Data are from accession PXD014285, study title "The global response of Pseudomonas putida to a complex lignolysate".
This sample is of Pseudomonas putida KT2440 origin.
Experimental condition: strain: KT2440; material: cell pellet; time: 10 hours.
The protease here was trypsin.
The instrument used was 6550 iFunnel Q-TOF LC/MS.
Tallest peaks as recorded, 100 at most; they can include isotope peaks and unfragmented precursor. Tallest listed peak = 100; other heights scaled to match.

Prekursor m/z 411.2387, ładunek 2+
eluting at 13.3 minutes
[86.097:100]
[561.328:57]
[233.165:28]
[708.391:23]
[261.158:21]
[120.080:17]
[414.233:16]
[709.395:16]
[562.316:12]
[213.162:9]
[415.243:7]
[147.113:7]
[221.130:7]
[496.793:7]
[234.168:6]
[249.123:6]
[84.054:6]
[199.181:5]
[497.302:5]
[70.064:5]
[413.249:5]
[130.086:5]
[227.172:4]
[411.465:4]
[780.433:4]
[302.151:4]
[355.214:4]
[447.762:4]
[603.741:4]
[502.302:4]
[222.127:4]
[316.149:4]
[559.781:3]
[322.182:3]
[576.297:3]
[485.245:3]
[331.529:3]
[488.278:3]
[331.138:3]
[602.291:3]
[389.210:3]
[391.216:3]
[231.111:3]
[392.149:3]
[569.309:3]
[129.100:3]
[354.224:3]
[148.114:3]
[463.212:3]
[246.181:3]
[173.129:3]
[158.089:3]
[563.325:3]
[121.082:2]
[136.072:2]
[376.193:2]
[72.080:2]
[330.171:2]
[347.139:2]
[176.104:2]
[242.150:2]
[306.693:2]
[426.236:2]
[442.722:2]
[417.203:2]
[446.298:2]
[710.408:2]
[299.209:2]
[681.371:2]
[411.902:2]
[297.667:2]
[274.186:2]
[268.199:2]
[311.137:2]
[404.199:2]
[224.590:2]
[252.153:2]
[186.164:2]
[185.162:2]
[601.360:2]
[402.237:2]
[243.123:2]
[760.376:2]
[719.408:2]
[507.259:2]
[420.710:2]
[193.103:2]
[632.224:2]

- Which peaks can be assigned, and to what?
  147.11 [y(1)]; 246.18 [y(2)]; 446.30 [y(4)]; 561.33 [y(5)]; 708.39 [y(6)]; 261.16 [b(2)]; 376.19 [b(3)]; 463.21 [b(4)]; 576.30 [b(5)]; 130.09 [y(1)-NH3]; 233.17 [a(2)]; 402.24 [precursor-H2O++]; 213.16 [int LV]; 316.15 [int DSL]; 72.08 [imm V]; 86.10 [imm L/I]; 120.08 [imm F]; 121.08 [imm F isotope]; 234.17 [a(2) isotope]; 709.40 [y(6) isotope]

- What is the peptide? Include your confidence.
  LFDSLVK
Posterior probability: 95%

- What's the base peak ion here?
  Peak at m/z 86.097, assigned imm L/I: the immonium ion of leucine or isoleucine.